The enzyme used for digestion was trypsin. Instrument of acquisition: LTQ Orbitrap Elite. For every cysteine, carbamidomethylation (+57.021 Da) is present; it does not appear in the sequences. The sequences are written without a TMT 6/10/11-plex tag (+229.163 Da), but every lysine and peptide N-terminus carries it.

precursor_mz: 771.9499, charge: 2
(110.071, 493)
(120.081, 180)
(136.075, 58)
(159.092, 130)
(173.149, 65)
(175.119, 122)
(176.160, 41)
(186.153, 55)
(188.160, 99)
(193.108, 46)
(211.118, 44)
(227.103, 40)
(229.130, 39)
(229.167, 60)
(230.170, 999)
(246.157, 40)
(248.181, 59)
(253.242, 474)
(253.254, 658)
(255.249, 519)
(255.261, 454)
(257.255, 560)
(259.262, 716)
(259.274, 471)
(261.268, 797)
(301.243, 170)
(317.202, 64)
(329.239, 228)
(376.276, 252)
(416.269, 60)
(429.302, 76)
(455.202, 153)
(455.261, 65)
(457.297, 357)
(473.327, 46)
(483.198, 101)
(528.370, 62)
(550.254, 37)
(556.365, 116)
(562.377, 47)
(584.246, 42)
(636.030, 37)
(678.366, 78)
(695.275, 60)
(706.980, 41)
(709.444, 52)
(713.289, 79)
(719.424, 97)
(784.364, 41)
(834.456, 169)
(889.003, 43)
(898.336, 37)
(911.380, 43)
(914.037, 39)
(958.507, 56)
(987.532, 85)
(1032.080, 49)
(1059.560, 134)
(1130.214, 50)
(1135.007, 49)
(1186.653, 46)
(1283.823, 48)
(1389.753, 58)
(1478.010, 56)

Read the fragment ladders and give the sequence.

From precursor m/z 771.9499 and charge 2+, the neutral mass comes to 1541.885 Da.

y ions in order from the C-terminus, measured from water plus a proton (19.018):
y1 376.276: +357.258 = K(+229.16)
y3 562.377: +186.101 = perhaps S + V (order unknown)
y4 709.444: +147.067 = F
y6 987.532: +278.088 = perhaps D + Y, or M + M(+15.99) (order unknown)
From the last y ion up to MH+: 555.36 = an unread stretch

b ions read from the N-terminal end; the starting point is a proton (1.007):
b1 329.239: +328.232 = V with the terminal +229.16
b2 457.297: +128.058 = Q
b3 556.365: +99.068 = V
b4 719.424: +163.059 = Y
b5 834.456: +115.032 = D

Sequence with mass gaps: VQVYDF[186.101]K.

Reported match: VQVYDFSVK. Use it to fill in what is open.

The gap of 186.101 is SV, calculated 186.100.
The whole peptide comes to 1541.886 Da, against 1541.885 measured.

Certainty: 99%
Peak labels: 230.170 (tag ion) | 457.297 (b2) | 376.276 (y1) | 329.239 (b1) | 120.081 (imm F) | 301.243 (a1) | 834.456 (b5) | 556.365 (b3) | 719.424 (b4) | 987.532 (y6) | 429.302 (a2) | 528.370 (a3) | 136.075 (imm Y) | 709.444 (y4) | 562.377 (y3)